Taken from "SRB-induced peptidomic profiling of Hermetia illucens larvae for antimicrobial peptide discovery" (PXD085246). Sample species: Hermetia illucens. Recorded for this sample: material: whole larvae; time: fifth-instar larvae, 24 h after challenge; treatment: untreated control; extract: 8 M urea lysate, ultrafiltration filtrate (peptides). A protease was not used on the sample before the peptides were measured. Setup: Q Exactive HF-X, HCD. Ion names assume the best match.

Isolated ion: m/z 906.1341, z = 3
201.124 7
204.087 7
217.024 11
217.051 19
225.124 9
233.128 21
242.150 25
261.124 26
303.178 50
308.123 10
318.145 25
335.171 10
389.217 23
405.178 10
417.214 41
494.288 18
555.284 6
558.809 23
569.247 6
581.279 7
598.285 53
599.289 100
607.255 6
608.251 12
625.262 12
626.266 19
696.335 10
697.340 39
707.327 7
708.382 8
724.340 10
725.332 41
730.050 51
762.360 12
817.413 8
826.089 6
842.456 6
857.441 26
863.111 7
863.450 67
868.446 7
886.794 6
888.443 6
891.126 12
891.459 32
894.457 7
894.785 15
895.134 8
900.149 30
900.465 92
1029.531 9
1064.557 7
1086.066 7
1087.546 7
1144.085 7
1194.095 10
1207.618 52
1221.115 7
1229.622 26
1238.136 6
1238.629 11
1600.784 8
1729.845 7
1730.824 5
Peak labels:
b2-17: 225.124
b2: 242.150
y2: 303.178
y8(2+): 494.288
y9(2+): 558.809
y12(2+): 708.382
y7-17: 842.456
prec-17(3+): 900.465
y18-17(2+): 1029.531
y19-17(2+): 1086.066
y21-17(2+): 1194.095
b22(2+): 1207.618
y22-17(2+): 1229.622
y22(2+): 1238.136
y22(2+) 13C: 1238.629
b15: 1600.784
b16: 1729.845
Ranking:
* IQATDLSEASREAVEEKLRATDRQ	good
Mods: none
Chemical formula: C111H190N36O43
Calculated mass: 2715.3787 Da
Share of listed intensity explained: 30%
Bonds covered: 5 of 23
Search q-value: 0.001
From protein: ADF-H domain-containing protein (HERILL_LOCUS11156, A0A7R8UWS6)
Measured neutral mass: 2715.380 Da